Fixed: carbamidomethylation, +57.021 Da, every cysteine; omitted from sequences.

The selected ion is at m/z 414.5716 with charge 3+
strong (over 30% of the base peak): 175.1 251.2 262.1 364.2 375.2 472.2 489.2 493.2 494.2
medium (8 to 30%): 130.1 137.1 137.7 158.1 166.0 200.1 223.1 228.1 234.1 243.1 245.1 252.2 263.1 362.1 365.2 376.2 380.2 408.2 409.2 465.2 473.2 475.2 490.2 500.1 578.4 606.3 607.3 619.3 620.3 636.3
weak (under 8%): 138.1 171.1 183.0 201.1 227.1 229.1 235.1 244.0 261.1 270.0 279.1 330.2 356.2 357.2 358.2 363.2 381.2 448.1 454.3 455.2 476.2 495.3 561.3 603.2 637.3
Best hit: IHLELFNLSR
Chance of being right: 0.99
Chemical formula: C57H92N16O15; Protein's organism: Trichodesmium erythraeum; Order not shown by the fragments: I1-H2
Assignments:
175.1 y1+
223.1 a2+
245.1 y2-NH3+ or y4++
251.2 b2+
262.1 y2+
358.2 y3-NH3+
364.2 b3+
365.2 b3+ isotope
375.2 y3+
376.2 y3+ isotope
465.2 a4+
472.2 y4-NH3+
473.2 y4-NH3+ isotope
475.2 b4-H2O+
489.2 y4+
490.2 y4+ isotope
493.2 b4+
606.3 b5+
636.3 y5+
637.3 y5+ isotope

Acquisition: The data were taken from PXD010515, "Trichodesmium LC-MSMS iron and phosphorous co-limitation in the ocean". Sample: Trichodesmium erythraeum IMS101. Experimental condition: strain: IMS101. Peptides were generated by digestion with trypsin. Spectrometer: Orbitrap Fusion. Expect fragment mass errors of up to 0.5 m/z.